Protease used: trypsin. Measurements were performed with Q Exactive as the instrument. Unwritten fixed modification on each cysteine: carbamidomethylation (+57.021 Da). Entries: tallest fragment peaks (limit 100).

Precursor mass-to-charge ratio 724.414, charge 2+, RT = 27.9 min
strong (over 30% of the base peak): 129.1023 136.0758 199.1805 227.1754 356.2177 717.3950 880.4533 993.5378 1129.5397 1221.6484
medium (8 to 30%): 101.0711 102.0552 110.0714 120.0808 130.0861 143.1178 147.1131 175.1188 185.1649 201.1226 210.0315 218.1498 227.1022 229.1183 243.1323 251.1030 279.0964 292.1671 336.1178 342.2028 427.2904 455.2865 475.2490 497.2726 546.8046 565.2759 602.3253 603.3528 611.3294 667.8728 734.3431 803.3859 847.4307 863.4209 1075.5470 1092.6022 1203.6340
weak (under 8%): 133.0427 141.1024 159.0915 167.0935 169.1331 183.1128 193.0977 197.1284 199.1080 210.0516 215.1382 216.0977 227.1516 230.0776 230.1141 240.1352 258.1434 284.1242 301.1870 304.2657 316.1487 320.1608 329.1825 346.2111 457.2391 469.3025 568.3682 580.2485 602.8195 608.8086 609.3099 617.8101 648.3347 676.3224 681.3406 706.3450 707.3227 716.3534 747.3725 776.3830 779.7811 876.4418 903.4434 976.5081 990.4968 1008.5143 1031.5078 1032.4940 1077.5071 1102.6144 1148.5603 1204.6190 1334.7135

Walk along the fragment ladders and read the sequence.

For the precursor at m/z 724.414 in charge state 2+, the neutral mass is 1446.813 Da.

y ions, from the C-terminus, starting at water plus a proton (19.018):
y1 147.1131: +128.0953 = K
y2 218.1498: +71.0367 = A
y3 346.2111: +128.0613 = Q
y4 475.2490: +129.0379 = E
y5 603.3528: +128.1038 = K
y6 717.3950: +114.0422 = N
y7 880.4533: +163.0583 = Y
y8 993.5378: +113.0845 = L/I
y9 1092.6022: +99.0644 = V
y10 1221.6484: +129.0462 = E
y11 1334.7135: +113.0651 = L/I
Gap between the last y ion and the whole peptide (MH+): 113.11 = L/I

b ladder, read from the N-terminal end, beginning with a proton (1.007):
b2 227.1754: +226.1681 = maybe L/I + L/I
b3 356.2177: +129.0423 = E
b4 455.2865: +99.0688 = V
b5 568.3682: +113.0817 = L/I
b? 1102.6144: +534.2462 = an unassigned stretch
Going from the last b ion to the whole peptide (MH+ minus water): 327.20 = an unassigned stretch

matched_peptide = LIEVLYNKEQAK; calculated_mass = 1446.808 Da. The steps do not tell L from I, so the letters chosen there are not shown by the ladders.

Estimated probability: 0.99
Interpreted peaks:
199.1805 a2+
880.4533 y7+
993.5378 y8+
356.2177 b3+
227.1754 b2+
129.1023 y1-H2O+
1221.6484 y10+
136.0758 Y immonium
717.3950 y6+
611.3294 y10++
1092.6022 y9+
455.2865 b4+
147.1131 y1+
342.2028 int(IEV)
201.1226 y2-NH3+
602.3253 y10-H2O++
497.2726 y8++
475.2490 y4+
603.3528 y5+
243.1323 int(IE)
667.8728 y11++
546.8046 y9++
229.1183 int(EV)
101.0711 Q immonium
218.1498 y2+
130.0861 y1-NH3+
427.2904 a4+
1203.6340 y10-H2O+
863.4209 y7-NH3+
102.0552 E immonium
1204.6190 y10-NH3+
457.2391 y4-H2O+
215.1382 int(IE-CO)
976.5081 y8-NH3+
602.8195 y10-NH3++
258.1434 int(KE)
329.1825 y3-NH3+
346.2111 y3+
568.3682 b5+
240.1352 int(KE-H2O)
1102.6144 b9+
1334.7135 y11+